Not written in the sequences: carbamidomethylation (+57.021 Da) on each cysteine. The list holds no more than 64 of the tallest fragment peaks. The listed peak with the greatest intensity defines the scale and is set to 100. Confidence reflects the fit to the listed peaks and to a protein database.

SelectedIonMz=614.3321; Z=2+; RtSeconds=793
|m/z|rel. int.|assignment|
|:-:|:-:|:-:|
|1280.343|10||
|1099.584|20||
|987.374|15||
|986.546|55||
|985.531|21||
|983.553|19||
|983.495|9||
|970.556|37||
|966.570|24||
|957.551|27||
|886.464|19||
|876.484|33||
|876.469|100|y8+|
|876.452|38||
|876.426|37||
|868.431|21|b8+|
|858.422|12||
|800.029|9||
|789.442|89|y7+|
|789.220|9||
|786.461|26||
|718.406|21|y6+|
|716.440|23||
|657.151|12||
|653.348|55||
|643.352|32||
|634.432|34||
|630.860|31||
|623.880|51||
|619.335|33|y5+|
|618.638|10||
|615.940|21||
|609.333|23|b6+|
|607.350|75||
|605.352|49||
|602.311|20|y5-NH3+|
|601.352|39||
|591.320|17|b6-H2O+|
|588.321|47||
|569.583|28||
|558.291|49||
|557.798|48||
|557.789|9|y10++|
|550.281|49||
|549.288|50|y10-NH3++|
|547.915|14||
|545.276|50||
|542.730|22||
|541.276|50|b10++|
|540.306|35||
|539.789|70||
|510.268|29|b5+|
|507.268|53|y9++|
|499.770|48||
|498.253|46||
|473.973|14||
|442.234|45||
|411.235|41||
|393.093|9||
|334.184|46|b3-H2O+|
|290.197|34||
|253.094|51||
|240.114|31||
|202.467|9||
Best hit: ITHSAVMQGRK (99%)
Chemical formula: C51H90N18O15S
Calculated mass: 1226.6554 Da
Share of listed intensity explained: 26%
Source protein: Large ribosomal subunit protein uL22 (rpl22, A0ABY6HUU2)
Position in protein: 116-126
Organism: Candidatus Lokiarchaeum
Observed mass: 1226.650 Da
Residues the ladder does not order: M7-Q8, G9-R10

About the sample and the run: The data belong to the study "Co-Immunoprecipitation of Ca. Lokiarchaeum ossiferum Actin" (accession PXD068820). This one is from Candidatus Lokiarchaeum ossiferum. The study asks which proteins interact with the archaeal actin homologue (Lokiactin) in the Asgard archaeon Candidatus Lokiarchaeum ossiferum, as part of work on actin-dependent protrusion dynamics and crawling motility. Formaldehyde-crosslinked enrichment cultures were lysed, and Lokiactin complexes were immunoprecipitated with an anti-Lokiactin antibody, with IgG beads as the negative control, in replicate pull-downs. Proteins were cut into peptides with trypsin. Measured on timsTOF HT.